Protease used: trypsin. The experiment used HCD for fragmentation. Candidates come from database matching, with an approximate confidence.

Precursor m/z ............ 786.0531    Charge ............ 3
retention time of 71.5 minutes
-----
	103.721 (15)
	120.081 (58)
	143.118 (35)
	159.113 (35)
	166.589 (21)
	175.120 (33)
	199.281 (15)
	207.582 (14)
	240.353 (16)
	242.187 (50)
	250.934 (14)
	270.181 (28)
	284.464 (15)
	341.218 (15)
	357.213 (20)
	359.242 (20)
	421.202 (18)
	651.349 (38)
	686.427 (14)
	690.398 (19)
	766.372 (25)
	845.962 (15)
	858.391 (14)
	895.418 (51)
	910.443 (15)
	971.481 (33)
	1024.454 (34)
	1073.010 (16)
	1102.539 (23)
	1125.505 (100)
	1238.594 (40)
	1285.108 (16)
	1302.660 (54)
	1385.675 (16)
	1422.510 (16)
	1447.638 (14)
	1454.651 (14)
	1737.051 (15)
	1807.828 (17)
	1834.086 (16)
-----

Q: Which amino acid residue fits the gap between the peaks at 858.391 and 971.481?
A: The gap equals 113.090 and corresponds to leucine or isoleucine (L/I), which has a residue mass of 113.084.

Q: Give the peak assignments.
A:
175.120  y1
359.242  y3
651.349  y5
766.372  y6
895.418  y7
1024.454  y8
1125.505  y9
1238.594  y10
1385.675  y11
858.391  b8
971.481  b9
159.113  a2
120.081  F immonium

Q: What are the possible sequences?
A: SVNESLNNLFITEEDYQ(deam)ALR (prob. 0.99)

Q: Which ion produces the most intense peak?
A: At m/z 1125.505: y9, corresponding to the last 9 residues (TEEDYQALR), charge 1+.

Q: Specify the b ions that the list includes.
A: b8 and b9.

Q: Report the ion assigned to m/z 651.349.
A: m/z 651.349 represents y5, namely the last 5 residues (YQALR), charge 1+.

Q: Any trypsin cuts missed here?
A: Missed cleavages: none.